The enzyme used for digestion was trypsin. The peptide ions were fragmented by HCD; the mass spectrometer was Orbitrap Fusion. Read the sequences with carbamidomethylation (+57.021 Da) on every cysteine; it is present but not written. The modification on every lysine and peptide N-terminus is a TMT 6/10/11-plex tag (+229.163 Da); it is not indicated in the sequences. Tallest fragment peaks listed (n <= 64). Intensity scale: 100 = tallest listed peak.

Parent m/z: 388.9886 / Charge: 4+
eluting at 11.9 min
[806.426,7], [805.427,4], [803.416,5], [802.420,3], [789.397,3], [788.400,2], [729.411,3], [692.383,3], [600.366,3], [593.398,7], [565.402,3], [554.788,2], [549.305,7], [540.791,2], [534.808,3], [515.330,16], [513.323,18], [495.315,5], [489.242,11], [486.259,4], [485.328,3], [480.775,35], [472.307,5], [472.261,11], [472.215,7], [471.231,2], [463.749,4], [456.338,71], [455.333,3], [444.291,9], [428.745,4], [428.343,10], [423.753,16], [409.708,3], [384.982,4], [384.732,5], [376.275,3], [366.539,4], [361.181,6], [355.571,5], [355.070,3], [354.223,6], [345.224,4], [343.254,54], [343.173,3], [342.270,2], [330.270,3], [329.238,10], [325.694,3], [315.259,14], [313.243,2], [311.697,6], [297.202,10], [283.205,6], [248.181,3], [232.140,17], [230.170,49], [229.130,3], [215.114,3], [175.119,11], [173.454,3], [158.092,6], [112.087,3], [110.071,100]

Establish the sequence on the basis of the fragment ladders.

Charge 4+ and m/z 388.9886 put the neutral mass of the precursor at 1551.925 Da.

The y ions, taken from the C-terminus, build up from water plus a proton (19.018):
y1 175.119: +156.101 = R
y2 232.140: +57.021 = G
y3 361.181: +129.041 = E
y4 489.242: +128.061 = Q
Spacing between the final y ion and MH+: 1063.69 = a gap that this step does not resolve

b series from the N-terminal end, starting value H+ (1.007):
b1 343.254: +342.247 = L/I with the terminal +229.16
b2 456.338: +113.084 = L/I
b3 593.398: +137.060 = H

Given the precursor mass, the b ion at 593.398 and the y ion at 489.242 break bonds that are 471.30 apart: possibly K(+229.16) + N

So far the sequence reads LLH[471.30 Da]QEGR, with masses in place of the unread parts. Read L as L or I.

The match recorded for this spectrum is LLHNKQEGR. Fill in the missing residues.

471.30: NK(tmt), 471.301 by calculation
Its calculated mass is 1551.925 Da, and the precursor gives 1551.925.

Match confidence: almost certain, 99%
Fragment ions: 110.071 (immonium H) | 456.338 (b2) | 343.254 (b1) | 230.170 (cleaved tag) | 480.775 (y6²⁺) | 232.140 (y2) | 423.753 (y5²⁺) | 315.259 (a1) | 175.119 (y1) | 489.242 (y4) | 472.261 (y6-NH3²⁺) | 297.202 (b3²⁺) | 428.343 (a2) | 472.215 (y4-NH3) | 593.398 (b3) | 549.305 (y7²⁺) | 354.223 (b4²⁺) | 158.092 (y1-NH3) | 361.181 (y3) | 355.571 (b5³⁺) | 472.307 (internal NK) | 384.732 (parent-NH3⁴⁺) | 384.982 (parent-NH3⁴⁺ iso1) | 366.539 (y7³⁺) | 215.114 (y2-NH3) | 112.087 (immonium R-NH3) | 729.411 (internal NKQE) | 600.366 (internal NKQ) | 343.173 (y3-H2O) | 565.402 (a3) | 540.791 (y7-NH3²⁺) | 471.231 (y4-H2O)